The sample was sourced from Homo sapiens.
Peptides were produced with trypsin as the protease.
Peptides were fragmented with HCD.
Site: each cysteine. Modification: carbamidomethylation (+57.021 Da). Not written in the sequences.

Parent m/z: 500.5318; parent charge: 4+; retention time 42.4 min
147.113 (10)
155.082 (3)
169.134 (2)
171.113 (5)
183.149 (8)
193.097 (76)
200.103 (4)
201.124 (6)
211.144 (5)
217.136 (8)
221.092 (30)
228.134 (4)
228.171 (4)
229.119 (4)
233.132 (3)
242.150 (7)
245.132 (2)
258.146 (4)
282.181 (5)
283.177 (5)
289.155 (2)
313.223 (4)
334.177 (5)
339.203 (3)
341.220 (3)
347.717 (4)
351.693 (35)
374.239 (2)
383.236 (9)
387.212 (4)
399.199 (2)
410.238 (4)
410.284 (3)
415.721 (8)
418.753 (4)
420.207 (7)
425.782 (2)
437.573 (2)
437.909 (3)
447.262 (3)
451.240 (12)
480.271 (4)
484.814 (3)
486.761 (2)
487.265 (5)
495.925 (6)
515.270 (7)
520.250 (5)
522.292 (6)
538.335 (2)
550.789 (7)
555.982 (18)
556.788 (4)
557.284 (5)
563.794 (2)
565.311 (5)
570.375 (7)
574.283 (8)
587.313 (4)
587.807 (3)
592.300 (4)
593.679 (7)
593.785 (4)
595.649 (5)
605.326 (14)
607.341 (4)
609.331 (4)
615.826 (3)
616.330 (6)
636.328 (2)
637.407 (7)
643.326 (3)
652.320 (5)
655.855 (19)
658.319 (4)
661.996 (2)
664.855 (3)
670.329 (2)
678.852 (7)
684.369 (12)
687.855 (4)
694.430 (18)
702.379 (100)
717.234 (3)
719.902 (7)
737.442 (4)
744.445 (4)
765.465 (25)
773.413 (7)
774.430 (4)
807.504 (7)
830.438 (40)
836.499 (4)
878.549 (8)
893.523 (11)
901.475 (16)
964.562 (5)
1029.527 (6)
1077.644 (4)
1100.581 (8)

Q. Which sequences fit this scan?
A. GYLGAVKPLAGAAGAPGKGSEK, 99%

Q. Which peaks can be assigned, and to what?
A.
  147.113 y1+
  155.082 internal PG
  171.113 internal LG
  183.149 internal PL-CO
  193.097 a2+
  200.103 internal AGA
  211.144 internal PL
  221.092 b2+
  228.134 internal GAV
  228.171 internal VK
  242.150 internal LGA
  258.146 y2-H2O+
  282.181 internal PLA
  283.177 internal PGK
  334.177 b3+
  339.203 internal PLAG
  341.220 internal LGAV
  351.693 y7++
  387.212 y8++
  410.238 internal PLAGA
  415.721 y9++
  420.207 y4+
  437.573 y15+++
  437.909 y15+++ isotope
  451.240 y10++
  480.271 y16+++
  486.761 y11++
  515.270 y12++
  550.789 y13++
  555.982 y19+++
  587.313 y6-H2O+
  593.679 y20+++
  605.326 y6+
  607.341 y14++
  655.855 y15++
  684.369 y7-H2O+
  702.379 y7+
  719.902 y16++
  773.413 y8+
  830.438 y9+
  901.475 y10+
  1029.527 y12+
  1100.581 y13+

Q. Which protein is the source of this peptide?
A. E3 SUMO-protein ligase CBX4 (CBX4, O00257), residues 206 to 227.